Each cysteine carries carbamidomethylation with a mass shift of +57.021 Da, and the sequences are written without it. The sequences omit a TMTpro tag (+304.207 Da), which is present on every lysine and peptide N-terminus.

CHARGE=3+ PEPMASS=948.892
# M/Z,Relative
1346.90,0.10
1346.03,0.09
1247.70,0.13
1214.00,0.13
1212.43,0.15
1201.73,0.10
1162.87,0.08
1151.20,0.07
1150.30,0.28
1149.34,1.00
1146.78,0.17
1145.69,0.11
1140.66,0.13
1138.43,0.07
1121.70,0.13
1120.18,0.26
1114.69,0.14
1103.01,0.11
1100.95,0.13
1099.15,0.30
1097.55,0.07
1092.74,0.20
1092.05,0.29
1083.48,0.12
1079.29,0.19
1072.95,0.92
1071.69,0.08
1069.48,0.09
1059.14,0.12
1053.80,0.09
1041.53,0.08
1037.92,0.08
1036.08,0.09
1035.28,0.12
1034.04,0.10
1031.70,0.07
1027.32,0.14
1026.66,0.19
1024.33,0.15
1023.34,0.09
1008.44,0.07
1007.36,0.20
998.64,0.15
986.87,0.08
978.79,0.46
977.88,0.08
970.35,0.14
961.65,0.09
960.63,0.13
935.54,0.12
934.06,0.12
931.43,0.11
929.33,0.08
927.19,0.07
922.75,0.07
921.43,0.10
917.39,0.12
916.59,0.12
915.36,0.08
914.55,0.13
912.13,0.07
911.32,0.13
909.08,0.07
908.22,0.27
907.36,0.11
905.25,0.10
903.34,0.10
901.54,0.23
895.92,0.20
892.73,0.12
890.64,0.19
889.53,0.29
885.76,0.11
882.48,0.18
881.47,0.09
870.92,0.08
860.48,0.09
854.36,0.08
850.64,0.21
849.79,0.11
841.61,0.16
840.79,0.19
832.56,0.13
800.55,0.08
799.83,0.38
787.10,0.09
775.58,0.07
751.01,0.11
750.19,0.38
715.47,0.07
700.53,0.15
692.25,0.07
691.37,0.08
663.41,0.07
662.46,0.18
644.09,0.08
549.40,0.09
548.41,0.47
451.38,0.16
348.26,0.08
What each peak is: y1 (451.38), y2 (548.41), y2 iso1 (549.40), b9^2 (644.09), y3 (662.46), y3 iso1 (663.41), b10^2 (700.53), b11^2 (750.19), y4 (775.58), b12^2 (799.83), y5 (832.56), y6 (889.53), y6 iso1 (890.64), b5 (914.55), b5 iso1 (915.36), y7 (960.63), y7 iso1 (961.65), b16^2 (978.79), b17^2 (1007.36), y8 (1031.70), y19^2 (1079.29), y9 (1146.78), b20^2 (1149.34), y10 (1247.70), y11 (1346.90)
Shortlist: {"VFHLLGVDTLVVTN[+0.9840]AAGGLNPK": "90%"}
Formula: C118[13C]14H216N28[15N]4O36
Monoisotopic mass: 2843.6406 Da
Bonds covered: 15 of 21
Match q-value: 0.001
Organism: Homo sapiens
Measured neutral mass: 2843.654 Da

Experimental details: Derived from Homo sapiens. Sample conditions: material: retina (macular punch inferior to fovea); mixed in multiplex: post-mortem interval 12 h and 18 h, 7 donors; fraction: high pH fraction 40% acetonitrile. Digestion enzyme: trypsin. Instrument: Orbitrap Eclipse (fragmentation by CID). Fragment m/z values are accurate only to about 0.5.